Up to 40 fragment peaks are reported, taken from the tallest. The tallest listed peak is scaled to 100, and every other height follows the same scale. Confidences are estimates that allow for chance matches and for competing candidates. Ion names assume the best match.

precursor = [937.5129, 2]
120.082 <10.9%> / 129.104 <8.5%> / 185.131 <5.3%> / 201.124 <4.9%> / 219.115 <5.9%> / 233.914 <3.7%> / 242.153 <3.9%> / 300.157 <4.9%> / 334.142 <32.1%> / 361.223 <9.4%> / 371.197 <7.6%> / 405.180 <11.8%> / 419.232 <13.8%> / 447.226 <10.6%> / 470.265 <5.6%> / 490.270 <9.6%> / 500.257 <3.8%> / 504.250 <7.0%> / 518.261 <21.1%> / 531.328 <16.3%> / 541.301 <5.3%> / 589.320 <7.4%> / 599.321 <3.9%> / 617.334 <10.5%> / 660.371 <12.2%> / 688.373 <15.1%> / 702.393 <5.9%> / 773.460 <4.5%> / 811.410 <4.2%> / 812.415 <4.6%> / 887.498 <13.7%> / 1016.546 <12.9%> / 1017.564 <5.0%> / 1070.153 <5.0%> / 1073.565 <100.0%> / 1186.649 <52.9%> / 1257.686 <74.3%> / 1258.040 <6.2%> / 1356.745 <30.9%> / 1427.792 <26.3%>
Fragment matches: 120.082 [immonium F], 185.131 [internal IA], 201.124 [internal LS], 219.115 [b2], 242.153 [internal AVA], 300.157 [internal ADI], 334.142 [b3], 361.223 [y3], 371.197 [internal ADIA], 419.232 [a4], 447.226 [b4], 490.270 [a5], 500.257 [b5-H2O], 518.261 [b5], 531.328 [y5], 599.321 [b6-H2O], 617.334 [b6], 660.371 [y6], 688.373 [b7], 773.460 [y7], 887.498 [y8], 1016.546 [y9], 1073.565 [y10], 1186.649 [y11], 1257.686 [y12], 1356.745 [y13], 1427.792 [y14]
First choice: FADIAVALGENIEGLSVR [very high, 99%]
Modified residues: none
Molecular formula: C83H136N22O27
Error: +8.9 ppm
Matched intensity: 87%
Order taken from the database: F1-A2, G14-L15, S16-R18

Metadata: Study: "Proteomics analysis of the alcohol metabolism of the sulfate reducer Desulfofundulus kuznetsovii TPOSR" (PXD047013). The sample was obtained from Desulfofundulus sp. TPOSR. Recorded for this sample: strain: TPOSR (DSM 110707); genome: GCF_011393055.1; material: cells; treatment: methanol (20 mM) as electron donor; time: mid-exponential phase. Digestion of the proteins employed trypsin. Instrument = Orbitrap Exploris 480; fragmentation = HCD.